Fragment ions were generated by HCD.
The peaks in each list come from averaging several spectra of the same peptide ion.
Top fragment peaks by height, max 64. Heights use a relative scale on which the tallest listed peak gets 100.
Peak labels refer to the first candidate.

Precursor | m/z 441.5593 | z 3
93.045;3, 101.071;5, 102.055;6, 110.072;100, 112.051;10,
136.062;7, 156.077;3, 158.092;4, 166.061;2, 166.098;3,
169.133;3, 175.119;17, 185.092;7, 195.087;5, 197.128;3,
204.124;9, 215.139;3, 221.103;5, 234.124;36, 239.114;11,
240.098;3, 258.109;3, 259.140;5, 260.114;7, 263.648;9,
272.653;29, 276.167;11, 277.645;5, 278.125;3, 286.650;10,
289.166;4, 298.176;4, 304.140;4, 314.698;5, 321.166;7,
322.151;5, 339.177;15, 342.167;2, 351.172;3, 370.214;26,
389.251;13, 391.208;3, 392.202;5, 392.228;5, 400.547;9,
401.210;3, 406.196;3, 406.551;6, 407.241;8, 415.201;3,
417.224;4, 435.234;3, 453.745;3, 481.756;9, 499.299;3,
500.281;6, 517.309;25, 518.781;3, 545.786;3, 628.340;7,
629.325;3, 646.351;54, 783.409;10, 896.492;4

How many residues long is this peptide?
Peptide length = 10 residues.

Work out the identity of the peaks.
175.12 y1 +R | 276.17 y2 +T | 389.25 y3 +I | 517.31 y4 +Q | 646.35 y5 +E | 783.41 y6 +H | 896.49 y7 +I | 239.11 b2 +HT | 158.09 y1-NH3 | 259.14 y2-NH3 | 499.30 y4-H2O | 500.28 y4-NH3 | 628.34 y5-H2O | 629.33 y5-NH3 | 221.10 b2-H2O | 197.13 internal IT-H2O | 215.14 internal IT | 240.10 internal EQ-H2O | 258.11 internal EQ | 101.07 Imm-Q | 102.06 Imm-E | 110.07 Imm-H

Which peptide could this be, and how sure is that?
HTM[Carbamidomethyl]IHEQITR [0.85] / H[Carbamidomethyl]TMIHEQITR [0.05]

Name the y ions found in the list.
y1, y2, y3, y4, y5, y6 and y7.

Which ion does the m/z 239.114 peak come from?
That's b2 at m/z 239.114, in other words the first 2 residues (HT), charge 1+.